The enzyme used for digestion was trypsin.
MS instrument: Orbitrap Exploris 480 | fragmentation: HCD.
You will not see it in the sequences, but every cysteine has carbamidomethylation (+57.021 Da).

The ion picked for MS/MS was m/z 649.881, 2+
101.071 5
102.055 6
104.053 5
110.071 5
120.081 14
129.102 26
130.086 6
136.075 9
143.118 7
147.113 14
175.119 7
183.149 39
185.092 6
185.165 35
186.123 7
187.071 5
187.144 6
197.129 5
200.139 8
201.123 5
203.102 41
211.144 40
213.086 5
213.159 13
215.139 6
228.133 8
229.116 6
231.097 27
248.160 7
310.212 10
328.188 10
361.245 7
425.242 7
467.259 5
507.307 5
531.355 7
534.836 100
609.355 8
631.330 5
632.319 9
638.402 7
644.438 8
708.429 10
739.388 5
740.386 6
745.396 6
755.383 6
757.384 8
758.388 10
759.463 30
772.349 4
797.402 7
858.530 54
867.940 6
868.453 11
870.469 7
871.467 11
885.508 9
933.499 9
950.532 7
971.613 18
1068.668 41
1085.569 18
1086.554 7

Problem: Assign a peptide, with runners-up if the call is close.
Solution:
* TEPLVDLAVLTK, probability 99%

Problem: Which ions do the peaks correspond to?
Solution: 534.836 [y10++], 858.530 [y8], 1068.668 [y10], 203.102 [a2], 211.144 [internal PL], 183.149 [internal PL-CO], 185.165 [internal LV-CO], 759.463 [y7], 231.097 [b2], 129.102 [y1-H2O], 971.613 [y9], 147.113 [y1], 213.159 [internal LV], 328.188 [internal LVD], 310.212 [internal PLV], 644.438 [y6], 248.160 [y2], 425.242 [internal PLVD], 361.245 [y3], 531.355 [y5], 102.055 [imm(E)], 187.144 [internal LT-CO], 229.116 [internal DL], 215.139 [internal LT], 130.086 [y1-NH3], 197.129 [internal LT-H2O], 213.086 [b2-H2O], 201.123 [internal DL-CO]

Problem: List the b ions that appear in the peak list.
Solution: b2.

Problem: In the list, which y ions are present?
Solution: y1, y2, y3, y5, y6, y7, y8, y9 and y10.